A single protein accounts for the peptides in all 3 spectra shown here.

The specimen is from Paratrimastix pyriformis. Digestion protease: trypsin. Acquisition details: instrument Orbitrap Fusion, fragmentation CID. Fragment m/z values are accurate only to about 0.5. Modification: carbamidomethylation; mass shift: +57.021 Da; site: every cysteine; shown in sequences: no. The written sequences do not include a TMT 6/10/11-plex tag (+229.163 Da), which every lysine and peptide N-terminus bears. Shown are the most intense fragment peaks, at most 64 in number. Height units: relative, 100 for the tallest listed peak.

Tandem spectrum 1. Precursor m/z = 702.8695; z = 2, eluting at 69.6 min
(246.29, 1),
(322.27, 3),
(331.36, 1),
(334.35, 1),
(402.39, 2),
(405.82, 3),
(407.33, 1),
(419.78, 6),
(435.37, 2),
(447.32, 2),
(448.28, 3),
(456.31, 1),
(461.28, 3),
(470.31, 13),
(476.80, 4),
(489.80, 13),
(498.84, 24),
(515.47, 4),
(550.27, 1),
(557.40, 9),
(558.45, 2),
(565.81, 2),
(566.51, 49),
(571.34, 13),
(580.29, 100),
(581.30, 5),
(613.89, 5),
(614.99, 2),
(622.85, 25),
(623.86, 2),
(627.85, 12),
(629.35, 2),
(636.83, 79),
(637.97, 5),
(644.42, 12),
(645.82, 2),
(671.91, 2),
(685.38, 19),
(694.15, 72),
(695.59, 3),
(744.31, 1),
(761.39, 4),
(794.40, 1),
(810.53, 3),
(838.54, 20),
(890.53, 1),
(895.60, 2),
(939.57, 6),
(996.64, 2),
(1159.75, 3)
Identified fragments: y7 at 761.39, b2 at 402.39, b3 at 515.47, b4 at 644.42, b6 at 838.54, b6^2 at 419.78, b7 at 939.57, b7^2 at 470.31, b8 at 996.64, b8^2 at 498.84, b9 at 1159.75, b9^2 at 580.29, b10^2 at 636.83, y4-H2O at 448.28, b8-H2O^2 at 489.80, b9-H2O^2 at 571.34, b10-H2O^2 at 627.85, a6 at 810.53, precursor-H2O^2 at 694.15
Peptide call: TALEGHTGYIN
Estimated confidence: 99%

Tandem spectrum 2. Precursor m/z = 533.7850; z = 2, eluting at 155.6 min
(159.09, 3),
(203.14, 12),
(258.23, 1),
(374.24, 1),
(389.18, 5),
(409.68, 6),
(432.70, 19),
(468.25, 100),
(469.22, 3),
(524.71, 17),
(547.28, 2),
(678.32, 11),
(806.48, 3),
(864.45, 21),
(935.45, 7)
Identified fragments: y2 at 203.14, y3 at 389.18, b3 at 547.28, b4 at 678.32, b5 at 864.45, b6 at 935.45, precursor-H2O^2 at 524.71, imm(W) at 159.09
Peptide call: SVMMWAL
Estimated confidence: 99%

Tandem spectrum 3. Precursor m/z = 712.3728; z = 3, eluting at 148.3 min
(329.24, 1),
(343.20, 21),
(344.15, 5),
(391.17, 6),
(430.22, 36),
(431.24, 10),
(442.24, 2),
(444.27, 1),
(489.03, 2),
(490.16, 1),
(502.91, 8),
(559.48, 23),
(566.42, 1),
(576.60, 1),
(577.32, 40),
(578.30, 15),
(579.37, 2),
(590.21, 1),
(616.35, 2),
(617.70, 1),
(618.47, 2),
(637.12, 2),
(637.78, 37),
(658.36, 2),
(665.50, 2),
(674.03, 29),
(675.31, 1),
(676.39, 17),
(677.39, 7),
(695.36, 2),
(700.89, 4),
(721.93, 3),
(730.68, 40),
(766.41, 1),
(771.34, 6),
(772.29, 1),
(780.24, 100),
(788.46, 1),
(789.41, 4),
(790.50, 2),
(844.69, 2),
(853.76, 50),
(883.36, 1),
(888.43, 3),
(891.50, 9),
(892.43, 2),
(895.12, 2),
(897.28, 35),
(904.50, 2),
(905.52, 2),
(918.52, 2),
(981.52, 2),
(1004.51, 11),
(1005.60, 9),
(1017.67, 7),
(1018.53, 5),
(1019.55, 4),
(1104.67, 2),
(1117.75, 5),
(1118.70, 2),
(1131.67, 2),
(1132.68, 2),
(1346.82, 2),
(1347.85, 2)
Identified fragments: y3 at 343.20, y4 at 430.22, y5 at 577.32, y6 at 676.39, y8 at 904.50, y10 at 1131.67, b6 at 891.50, b7 at 1004.51, b7^2 at 502.91, b8 at 1117.75, b9^2 at 616.35, b10 at 1346.82, b10^2 at 674.03, b11^2 at 730.68, b12^2 at 780.24, b13^2 at 853.76, b14^2 at 897.28, b8^2 or b3 at 559.48, y4+i at 431.24, y5+i at 578.30, y6+i at 677.39, b6+i at 892.43, b7+i at 1005.60, b8+i at 1118.70, y10+i at 1132.68, b10+i at 1347.85
Peptide call: TLDCGDIINDLVFSPAR
Estimated confidence: 99%

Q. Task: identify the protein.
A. Guanine nucleotide-binding protein (PAPYR_234, A0ABQ8UVT2).

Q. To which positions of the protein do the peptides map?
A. SVMMWAL (42-48), TALEGHTGYIN (190-200), TLDCGDIINDLVFSPAR (233-249).

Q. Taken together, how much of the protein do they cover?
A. Residues covered: 35; residues in the protein: 321; coverage: 11%.